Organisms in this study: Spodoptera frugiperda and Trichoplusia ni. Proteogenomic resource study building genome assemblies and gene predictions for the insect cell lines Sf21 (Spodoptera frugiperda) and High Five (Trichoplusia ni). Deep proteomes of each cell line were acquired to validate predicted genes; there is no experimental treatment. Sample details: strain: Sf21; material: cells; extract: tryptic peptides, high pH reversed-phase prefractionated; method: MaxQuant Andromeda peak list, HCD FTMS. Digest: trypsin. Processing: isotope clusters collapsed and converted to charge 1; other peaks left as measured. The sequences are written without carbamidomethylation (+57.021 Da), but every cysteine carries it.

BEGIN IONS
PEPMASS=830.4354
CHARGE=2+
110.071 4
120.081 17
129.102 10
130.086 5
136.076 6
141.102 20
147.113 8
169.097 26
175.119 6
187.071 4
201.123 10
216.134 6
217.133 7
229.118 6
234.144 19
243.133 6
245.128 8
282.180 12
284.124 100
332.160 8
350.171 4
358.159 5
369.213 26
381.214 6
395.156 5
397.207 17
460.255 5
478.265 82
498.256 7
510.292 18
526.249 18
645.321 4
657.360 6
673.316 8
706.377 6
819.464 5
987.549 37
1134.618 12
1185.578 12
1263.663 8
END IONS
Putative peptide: PADIEFPALIDPFSK 50%; PADIEFPAIIDPFSK 50%
Neutral mass: 1658.856 Da
Explained peaks (best match): imm. F 120.081, y1-H2O 129.102, y1-NH3 130.086, a2 141.102, y1 147.113, b2 169.097, AD internal 187.071, DI-CO internal 201.123, y2-H2O 216.134, FP-CO internal 217.133, DI internal 229.118, y2 234.144, IE internal 243.133, FP internal 245.128, PAL internal 282.180, b3 284.124, PFS internal 332.160, DIE internal 358.159, a4 369.213, y3 381.214, b4 397.207, y4-H2O 460.255, y4 478.265, a5 498.256, PALID internal 510.292, b5 526.249, a6 645.321, b6 673.316, y6 706.377, y7 819.464, y9 987.549, y10 1134.618, y11 1263.663